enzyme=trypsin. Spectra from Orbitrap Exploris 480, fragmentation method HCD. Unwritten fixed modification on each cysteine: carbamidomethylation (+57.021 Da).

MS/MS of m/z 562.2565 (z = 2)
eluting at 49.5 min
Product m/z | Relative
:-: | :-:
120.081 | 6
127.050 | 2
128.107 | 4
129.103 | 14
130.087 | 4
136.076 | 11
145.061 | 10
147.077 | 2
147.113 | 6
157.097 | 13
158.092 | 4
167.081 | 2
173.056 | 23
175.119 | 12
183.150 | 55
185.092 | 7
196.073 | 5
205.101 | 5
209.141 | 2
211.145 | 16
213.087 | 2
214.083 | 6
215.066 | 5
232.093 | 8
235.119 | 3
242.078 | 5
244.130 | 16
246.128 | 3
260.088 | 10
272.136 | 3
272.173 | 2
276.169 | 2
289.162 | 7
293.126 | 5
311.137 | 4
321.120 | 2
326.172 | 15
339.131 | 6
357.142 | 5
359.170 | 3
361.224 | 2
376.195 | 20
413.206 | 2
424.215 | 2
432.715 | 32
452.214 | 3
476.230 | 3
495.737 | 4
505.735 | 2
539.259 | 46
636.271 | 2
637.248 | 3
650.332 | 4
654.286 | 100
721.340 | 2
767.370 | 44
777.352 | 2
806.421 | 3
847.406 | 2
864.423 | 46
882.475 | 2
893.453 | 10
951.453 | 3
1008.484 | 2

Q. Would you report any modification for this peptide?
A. The answer is yes: deamidation on N1.

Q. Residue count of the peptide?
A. Length: 11 residues.

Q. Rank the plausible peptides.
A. N[+0.9840]GSPIDYSGGR (99%)

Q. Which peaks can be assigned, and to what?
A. 654.286: y6; 183.150: int. PI-CO; 864.423: y8; 539.259: y5; 767.370: y7; 432.715: y8++; 173.056: b2; 376.195: y4; 211.145: int. PI; 326.172: int. PID; 157.097: int. SP-CO; 175.119: y1; 136.076: imm. Y; 145.061: a2; 260.088: b3; 232.093: a3; 185.092: int. SP; 289.162: y3; 339.131: b4-H2O; 242.078: b3-H2O; 357.142: b4; 495.737: y10-H2O++; 158.092: y1-NH3; 951.453: y9; 359.170: y4-NH3; 452.214: b5-H2O; 476.230: y9++; 272.136: y3-NH3; 636.271: y6-H2O; 413.206: int. SPID; 167.081: int. SP-H2O; 1008.484: y10

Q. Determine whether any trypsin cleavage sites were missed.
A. No site was missed.

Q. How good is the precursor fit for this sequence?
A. The calculated value is m/z 562.2544, and the resulting error is +3.8 ppm.

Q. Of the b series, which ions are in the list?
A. b2, b3 and b4.